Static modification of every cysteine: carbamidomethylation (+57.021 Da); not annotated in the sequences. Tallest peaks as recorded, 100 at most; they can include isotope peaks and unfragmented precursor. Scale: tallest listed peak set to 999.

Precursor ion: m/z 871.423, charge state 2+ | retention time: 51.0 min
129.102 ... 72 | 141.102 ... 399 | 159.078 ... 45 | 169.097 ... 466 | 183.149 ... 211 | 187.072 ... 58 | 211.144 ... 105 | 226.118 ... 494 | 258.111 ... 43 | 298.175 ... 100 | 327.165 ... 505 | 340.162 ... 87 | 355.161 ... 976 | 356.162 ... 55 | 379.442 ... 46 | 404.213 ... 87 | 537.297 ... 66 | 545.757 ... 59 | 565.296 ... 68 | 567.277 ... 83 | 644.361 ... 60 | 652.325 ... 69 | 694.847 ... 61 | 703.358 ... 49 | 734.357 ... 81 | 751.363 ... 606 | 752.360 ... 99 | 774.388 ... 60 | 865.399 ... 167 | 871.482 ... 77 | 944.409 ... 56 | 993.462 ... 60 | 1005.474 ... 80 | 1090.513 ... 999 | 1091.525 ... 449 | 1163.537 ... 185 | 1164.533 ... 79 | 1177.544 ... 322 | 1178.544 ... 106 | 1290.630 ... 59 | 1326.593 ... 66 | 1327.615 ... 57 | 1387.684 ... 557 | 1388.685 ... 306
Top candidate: PAGEPLSPGANPSYGAEK - firm
Molecular formula: C76H116N20O27
Calculated mass: 1740.8319 Da
Intensity explained: 88%
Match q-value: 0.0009
Precursor neutral mass: 1740.831 Da
Order taken from the database: P1-A2, G9-A10, P12-S13, G15-K18
Ion assignments:
m/z 1090.51: y11
m/z 355.16: b4
m/z 751.36: y7
m/z 1387.68: y14
m/z 327.17: a4
m/z 226.12: b3
m/z 169.10: b2
m/z 1091.53: y11 isotope
m/z 141.10: a2
m/z 1177.54: y12
m/z 1388.69: y14 isotope
m/z 183.15: int. PL-CO
m/z 865.40: y8
m/z 1178.54: y12 isotope
m/z 211.14: int. PL
m/z 298.18: int. PLS
m/z 752.36: y7 isotope
m/z 340.16: int. PGAN
m/z 404.21: y4
m/z 567.28: y5
m/z 129.10: y1-H2O
m/z 652.33: b7
m/z 565.30: b6
m/z 993.46: y10
m/z 545.76: y11 2+
m/z 1290.63: y13
m/z 187.07: int. GE
m/z 356.16: b4 isotope
m/z 159.08: int. GE-CO

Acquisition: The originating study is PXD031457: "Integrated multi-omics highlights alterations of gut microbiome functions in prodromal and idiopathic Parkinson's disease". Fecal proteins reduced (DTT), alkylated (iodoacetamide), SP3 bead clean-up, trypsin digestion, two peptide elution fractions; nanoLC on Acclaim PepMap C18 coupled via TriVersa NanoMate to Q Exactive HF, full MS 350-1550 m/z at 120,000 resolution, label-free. Sample details: organism: human gut metagenome; material: feces. The enzyme used for digestion was trypsin. The spectra were recorded on Q Exactive HF.